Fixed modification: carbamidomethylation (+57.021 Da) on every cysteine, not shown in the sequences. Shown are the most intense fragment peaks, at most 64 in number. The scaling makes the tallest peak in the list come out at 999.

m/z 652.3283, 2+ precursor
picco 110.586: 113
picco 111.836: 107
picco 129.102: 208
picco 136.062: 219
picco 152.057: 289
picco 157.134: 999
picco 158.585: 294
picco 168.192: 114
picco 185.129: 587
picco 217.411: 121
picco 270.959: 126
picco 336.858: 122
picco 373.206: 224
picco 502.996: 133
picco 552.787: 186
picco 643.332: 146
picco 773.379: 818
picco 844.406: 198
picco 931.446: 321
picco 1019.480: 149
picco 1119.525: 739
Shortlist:
1. AITSSAGNQTPEK	0.90
Mods: none; Precursor mass error: +0.4 ppm; Backbone bonds with an ion: 5 of 12; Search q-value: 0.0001; Protein's organism: Escherichia coli; Residues whose order the peaks leave open: A1-I2, T3-S4, G7-T10, P11-K13
Annotation:
- 129.102: y1-H2O+
- 157.134: a2+
- 185.129: b2+
- 373.206: b4+
- 643.332: precursor-H2O++
- 773.379: y7+
- 844.406: y8+
- 931.446: b10+
- 1119.525: y11+

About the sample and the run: The sample originates from Escherichia coli. Conditions of this sample: strain: chi1488 (minicell-producing); material: minicells (cell poles); extract: anti-GFP pull-down of MS2-GFP-bound RNA, on-bead tryptic digest. Proteolysis was carried out with trypsin. Source instrument: Q Exactive Plus. Fragment m/z values are singly charged equivalents where a charge could be assigned, and as recorded otherwise.